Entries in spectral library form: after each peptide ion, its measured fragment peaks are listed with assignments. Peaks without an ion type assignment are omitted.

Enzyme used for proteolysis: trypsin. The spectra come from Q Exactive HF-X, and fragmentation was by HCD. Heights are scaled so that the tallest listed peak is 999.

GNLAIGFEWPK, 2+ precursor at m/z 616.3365
120.083; 156 = imm(F) / 129.104; 219 = y1-H2O / 130.088; 74 = y1-NH3 / 147.115; 143 = y1 / 155.047; 156 = b2-NH3 / 159.094; 112 = imm(W) /
172.074; 971 = b2 / 226.158; 91 = y2-H2O / 244.169; 728 = y2 / 257.164; 231 = a3 / 285.160; 999 = b3 / 328.202; 98 = a4 /
334.144; 159 = internal-GFE / 339.171; 267 = b4-NH3 / 356.197; 447 = b4 / 430.252; 277 = y3 / 559.295; 91 = y4 / 706.365; 106 = y5 /
763.387; 976 = y6 / 876.473; 683 = y7 / 947.511; 545 = y8 / 1060.591; 78 = y9
Conf.: 99%